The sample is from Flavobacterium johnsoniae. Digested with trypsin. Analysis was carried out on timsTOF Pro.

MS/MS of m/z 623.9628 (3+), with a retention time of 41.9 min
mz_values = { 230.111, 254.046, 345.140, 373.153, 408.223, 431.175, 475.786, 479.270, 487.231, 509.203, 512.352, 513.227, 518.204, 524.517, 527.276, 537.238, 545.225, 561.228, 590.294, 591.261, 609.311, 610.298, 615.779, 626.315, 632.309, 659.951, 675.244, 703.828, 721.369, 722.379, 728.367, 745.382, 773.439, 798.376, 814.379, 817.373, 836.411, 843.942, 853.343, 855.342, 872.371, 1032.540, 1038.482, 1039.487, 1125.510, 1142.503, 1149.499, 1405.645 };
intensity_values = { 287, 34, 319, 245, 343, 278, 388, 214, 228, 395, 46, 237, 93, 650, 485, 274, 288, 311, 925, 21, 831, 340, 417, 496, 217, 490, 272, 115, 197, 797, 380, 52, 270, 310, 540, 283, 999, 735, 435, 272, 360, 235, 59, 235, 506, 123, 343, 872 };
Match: FIQENLSDSDIENAFK
Reliability: good
Mods: none; Formula: C82H124N20O30; Mass error: -6.8 ppm; Bond coverage: 6 of 15; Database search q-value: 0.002; From protein: Calcineurin-like phosphoesterase (SAMN05444388_102505, A0A1M5JGP1); Organism: Flavobacterium johnsoniae; Precursor neutral mass: 1868.867 Da
Fragment ions:
mz,ion
836.411,y7
590.294,y5-H2O
1125.510,y10
728.367,b6-NH3
1149.499,b10
632.309,b5
479.270,y4
1038.482,y9
745.382,b6